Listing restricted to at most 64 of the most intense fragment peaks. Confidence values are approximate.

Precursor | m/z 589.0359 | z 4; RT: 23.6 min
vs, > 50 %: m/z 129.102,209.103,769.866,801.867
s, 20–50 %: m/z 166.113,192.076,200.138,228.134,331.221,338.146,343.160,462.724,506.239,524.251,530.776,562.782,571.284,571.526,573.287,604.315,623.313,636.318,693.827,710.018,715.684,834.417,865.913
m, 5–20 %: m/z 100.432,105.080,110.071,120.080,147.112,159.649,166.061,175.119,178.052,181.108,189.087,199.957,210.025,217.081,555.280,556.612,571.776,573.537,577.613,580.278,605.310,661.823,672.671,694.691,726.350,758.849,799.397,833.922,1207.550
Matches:
1. AHESVVKSEDFSLPAYM(ox)DRR, 99%
Modifications: oxidation on M17; Formula: C101H157N29O34S; Calculated mass: 2352.1168 Da; Error: -1.0 ppm; Matched intensity: 57%; Protein: Cytochrome c oxidase subunit 4 isoform 1, mitochondrial (COX4I1, P13073); Position in protein: 23-42
Assignments: y1+ +R = 175.119, y2+ +R = 331.221, y2++ = 166.113, y7++ = 462.724, y9++ +SL = 562.782, y10++ +F = 636.318, y11++ +D = 693.827, y13++ +SE = 801.867, y14++ +K = 865.913, y14+++ = 577.613, y17+++ +SVV = 672.671, y18+++ +E = 715.684, b2+ +AH = 209.103, b3+ +E = 338.146, b5+ +SV = 524.251, b6+ +V = 623.313, b15++ = 799.397, y10-CH4SO++ = 604.315, y13-CH4SO++ = 769.866, b5-H2O+ = 506.239, b6-H2O+ = 605.310, a2+ = 181.108, ES-CO internal = 189.087, ES internal = 217.081, H immonium = 110.071, F immonium = 120.080

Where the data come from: The sample is from Homo sapiens. Sample conditions: strain: HEK293T; material: cell lysate immunoprecipitate; genotype: Flag-DCLK1 overexpression; extract: co-immunoprecipitation. Protease: trypsin. Mass spectrometer Q Exactive Plus, fragmentation HCD.